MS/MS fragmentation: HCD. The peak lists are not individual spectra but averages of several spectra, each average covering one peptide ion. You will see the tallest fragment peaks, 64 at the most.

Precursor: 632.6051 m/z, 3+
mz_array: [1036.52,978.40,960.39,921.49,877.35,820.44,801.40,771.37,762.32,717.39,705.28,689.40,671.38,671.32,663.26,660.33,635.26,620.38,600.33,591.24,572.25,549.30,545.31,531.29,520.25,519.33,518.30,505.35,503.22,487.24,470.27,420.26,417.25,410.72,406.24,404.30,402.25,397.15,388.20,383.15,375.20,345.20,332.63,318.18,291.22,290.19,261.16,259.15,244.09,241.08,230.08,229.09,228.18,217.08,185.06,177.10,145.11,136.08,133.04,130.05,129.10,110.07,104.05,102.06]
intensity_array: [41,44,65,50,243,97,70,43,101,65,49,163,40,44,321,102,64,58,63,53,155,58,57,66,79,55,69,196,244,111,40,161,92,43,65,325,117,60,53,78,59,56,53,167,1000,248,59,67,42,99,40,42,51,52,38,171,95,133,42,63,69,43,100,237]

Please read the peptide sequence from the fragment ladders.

The precursor at m/z 632.6051, charge 3+, has a neutral mass of 1894.793 Da.

y series from the C-terminal end, starting value H2O + H+ (19.018):
y1 291.22: +272.20 = K(+144.10)
y2 404.30: +113.08 = L/I
y3 505.35: +101.05 = T
y4 620.38: +115.03 = D
From the last y ion up to MH+: 1275.42 = an open gap

b ions in order from the N-terminus, measured from a proton (1.007):
b1 259.15: +258.14 = N with the terminal +144.10
b2 388.20: +129.05 = E
b3 503.22: +115.02 = D
b? 663.26: +160.04 = a gap consistent with C + G
b? 762.32: +99.06 = V
b? 877.35: +115.03 = D
b? 978.40: +101.05 = T

Across the two ladders, b 978.40 to the complement of y 620.38: 298.03 = an open gap

Putting the steps together: (+144.10)-NED<gap 160.04>VDT<gap 298.03>DTLK(+144.10). This is not a full sequence. L = Leu or Ile.

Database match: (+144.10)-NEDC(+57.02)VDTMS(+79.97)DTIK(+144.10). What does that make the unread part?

C(+57.02) accounts for the 160.04 gap (calc. 160.031).
MS(+79.97) accounts for the 298.03 gap (calc. 298.039).
Whole peptide: calculated 1894.793 Da, measured 1894.793.

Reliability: 99%
Peaks accounted for:
y1	291.22
y2	404.30
y3	505.35
y4	620.38
b1	259.15
b2	388.20
b3	503.22
b4	663.26
b5	762.32
b6	877.35
b7	978.40
y5-H3PO4	689.40
y5-H3PO4^2	345.20
y6-H3PO4	820.44
y6-H3PO4^2	410.72
y7-H3PO4	921.49
y8-H3PO4	1036.52
b7-H2O	960.39
a4	635.26
int DT	217.08
imm. E	102.06
imm. M	104.05
imm. C(cam)	133.04
cleaved tag	145.11